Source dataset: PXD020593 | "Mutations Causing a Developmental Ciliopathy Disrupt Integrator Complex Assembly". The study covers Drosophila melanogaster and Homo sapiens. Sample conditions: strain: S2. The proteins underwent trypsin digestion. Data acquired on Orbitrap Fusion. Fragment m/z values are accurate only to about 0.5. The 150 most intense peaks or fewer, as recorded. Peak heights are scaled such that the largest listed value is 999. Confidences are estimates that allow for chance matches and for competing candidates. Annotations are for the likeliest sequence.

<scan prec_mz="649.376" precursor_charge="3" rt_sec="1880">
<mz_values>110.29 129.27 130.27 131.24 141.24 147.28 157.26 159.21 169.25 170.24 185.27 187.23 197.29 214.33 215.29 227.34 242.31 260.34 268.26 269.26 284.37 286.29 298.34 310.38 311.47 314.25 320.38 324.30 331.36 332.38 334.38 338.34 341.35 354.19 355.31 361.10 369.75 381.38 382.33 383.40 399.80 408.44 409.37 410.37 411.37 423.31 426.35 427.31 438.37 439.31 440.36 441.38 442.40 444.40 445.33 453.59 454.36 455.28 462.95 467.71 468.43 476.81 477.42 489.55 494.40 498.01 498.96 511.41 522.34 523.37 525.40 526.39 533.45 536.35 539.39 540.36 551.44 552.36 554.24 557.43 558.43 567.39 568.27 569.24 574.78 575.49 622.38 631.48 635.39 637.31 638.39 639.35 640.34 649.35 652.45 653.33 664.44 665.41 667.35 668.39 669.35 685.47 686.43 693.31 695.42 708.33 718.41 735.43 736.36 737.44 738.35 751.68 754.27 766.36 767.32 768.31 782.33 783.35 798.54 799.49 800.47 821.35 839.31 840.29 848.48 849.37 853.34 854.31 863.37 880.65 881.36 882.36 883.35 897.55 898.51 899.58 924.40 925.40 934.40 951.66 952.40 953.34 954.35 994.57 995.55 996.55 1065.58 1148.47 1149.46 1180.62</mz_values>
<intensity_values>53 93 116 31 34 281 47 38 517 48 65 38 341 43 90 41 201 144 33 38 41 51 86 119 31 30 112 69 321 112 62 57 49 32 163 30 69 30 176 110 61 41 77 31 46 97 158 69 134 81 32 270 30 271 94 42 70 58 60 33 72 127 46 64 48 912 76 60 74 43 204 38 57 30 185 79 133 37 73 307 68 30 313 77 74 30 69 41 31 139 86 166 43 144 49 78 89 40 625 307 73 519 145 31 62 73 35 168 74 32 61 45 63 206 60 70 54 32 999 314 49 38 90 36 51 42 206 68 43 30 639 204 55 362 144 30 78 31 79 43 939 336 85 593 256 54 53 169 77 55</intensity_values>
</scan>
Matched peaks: y1 147.28 | y2 260.34 | y3 331.36 | y4 444.40 | y5 557.43 | y6 685.47 | y7 798.54 | y8 897.55 | y9 994.57 | y9^2 498.01 | b3 382.33 | b5 568.27 | b6 667.35 | b7 766.36 | b8 881.36 | b8^2 441.38 | b9 952.40 | b9^2 476.81 | b10^2 525.40 | b11 1148.47 | y4-H2O 426.35 | y5-H2O 539.39 | a6 639.35 | y4 isotope 445.33 | y5-H2O isotope 540.36 | y5 isotope 558.43 | b5 isotope 569.24 | b6 isotope 668.39 | y6 isotope 686.43 | b7 isotope 767.32 | y7 isotope 799.49 | b8 isotope 882.36 | y8 isotope 898.51 | b9 isotope 953.34 | y9 isotope 995.55 | b11 isotope 1149.46
Possible identities: {"IMHGEVVDAPVLQILAIK": "near certain"}
PTMs: none; Molecular formula: C89H152N22O24S; Calculated mass: 1945.1071 Da; Share of listed intensity explained: 58%; Cleavages seen: 14 of 17; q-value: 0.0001; From protein: Replication protein A 70 kDa DNA-binding subunit (RPA1, Q24492); Taxon: Drosophila melanogaster; Neutral mass: 1945.106 Da